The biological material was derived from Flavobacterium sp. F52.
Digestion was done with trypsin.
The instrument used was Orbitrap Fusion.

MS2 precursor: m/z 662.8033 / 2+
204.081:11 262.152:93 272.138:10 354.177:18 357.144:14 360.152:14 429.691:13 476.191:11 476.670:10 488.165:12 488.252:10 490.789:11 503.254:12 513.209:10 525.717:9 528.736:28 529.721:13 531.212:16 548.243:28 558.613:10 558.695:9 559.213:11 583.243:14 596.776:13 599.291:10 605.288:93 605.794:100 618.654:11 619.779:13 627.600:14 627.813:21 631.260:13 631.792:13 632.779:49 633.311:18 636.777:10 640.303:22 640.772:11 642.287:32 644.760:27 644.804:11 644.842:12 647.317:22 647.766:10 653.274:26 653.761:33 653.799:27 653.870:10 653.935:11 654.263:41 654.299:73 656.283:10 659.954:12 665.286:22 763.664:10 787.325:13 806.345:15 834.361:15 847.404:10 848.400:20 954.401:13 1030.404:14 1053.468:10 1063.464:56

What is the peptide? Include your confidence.
DRVMFQGNDSR [secure, 98%]

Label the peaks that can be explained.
{"605.794": "y(10)^2 iso1", "605.288": "y(10)^2", "262.152": "y(2)", "654.299": "p-NH3^2", "1063.464": "b(9)", "548.243": "y(5)", "653.799": "p-H2O^2", "354.177": "b(3)-NH3", "531.212": "y(5)-NH3", "806.345": "y(7)-NH3", "360.152": "y(3)-NH3", "596.776": "y(10)-NH3^2", "954.401": "y(8)", "1053.468": "y(9)", "272.138": "b(2)"}

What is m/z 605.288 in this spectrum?
The ion y(10)^2 gives the peak at m/z 605.288; it corresponds to the last 10 residues (RVMFQGNDSR), charge 2+.

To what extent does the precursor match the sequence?
We calculate m/z 662.8068, so the error is -5.2 ppm.

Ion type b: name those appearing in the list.
b2 and b9.

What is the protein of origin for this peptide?
Glucosamine-6-phosphate deaminase (nagB, A0ABY0LSH6, Flavobacterium anhuiense), residues 599 to 609; the same sequence is also encoded elsewhere (other genes: 1).